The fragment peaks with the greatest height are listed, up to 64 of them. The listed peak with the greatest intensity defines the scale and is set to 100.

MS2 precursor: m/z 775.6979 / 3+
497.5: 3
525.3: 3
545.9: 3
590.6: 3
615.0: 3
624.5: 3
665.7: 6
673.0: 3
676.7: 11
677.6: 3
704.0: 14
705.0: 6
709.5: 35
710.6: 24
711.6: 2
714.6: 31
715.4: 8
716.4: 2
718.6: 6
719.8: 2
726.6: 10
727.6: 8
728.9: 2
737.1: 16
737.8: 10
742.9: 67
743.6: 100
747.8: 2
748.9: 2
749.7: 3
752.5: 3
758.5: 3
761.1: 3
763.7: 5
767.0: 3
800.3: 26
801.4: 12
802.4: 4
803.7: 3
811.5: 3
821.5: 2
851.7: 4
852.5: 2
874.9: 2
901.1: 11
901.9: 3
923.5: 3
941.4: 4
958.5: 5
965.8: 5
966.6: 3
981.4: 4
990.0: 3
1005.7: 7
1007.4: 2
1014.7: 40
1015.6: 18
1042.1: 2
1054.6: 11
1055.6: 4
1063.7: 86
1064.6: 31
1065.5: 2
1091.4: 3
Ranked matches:
* AKPLDVKS[Phospho]PEAQT[Phospho]PVQEEAK [0.99]
PTMs: phosphorylation on S8 and phosphorylation on T13; Elemental formula: C94H159N25O39P2; Monoisotopic mass: 2324.0702 Da; Precursor mass error: +0.7 ppm; Matched intensity: 49%; Bonds covered: 6 of 19; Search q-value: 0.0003; Source protein: Neurofilament heavy polypeptide (Nefh, P19246); Position in protein: 827-846; Taxon: Mus musculus; Order taken from the database: A1-K2, P3-D5, V6-K7, P9-Q12, P14-K20
Annotation: 525.3: b5 | 704.0: y12++ | 709.5: y18+++ | 714.6: b13-H3PO4++ | 742.9: precursor-H3PO4+++ | 752.5: b7 | 800.3: y7 | 801.4: y7 13C | 821.5: b8-H3PO4 | 901.1: y15++ | 981.4: y8 | 1005.7: b18-H3PO4++ | 1014.7: y18-H3PO4++ or y17++ | 1054.6: b18++ or y18-H2O++ | 1063.7: y18++

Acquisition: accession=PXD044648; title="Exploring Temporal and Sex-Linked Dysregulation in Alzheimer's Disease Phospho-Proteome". Origin (species): Mus musculus. Sample details: material: hippocampus; time: 9 months of age; extract: TiO2-enriched phosphopeptides. Digestion: trypsin. Setup: LTQ Orbitrap Elite, CID. Fragment m/z values are accurate only to about 0.5.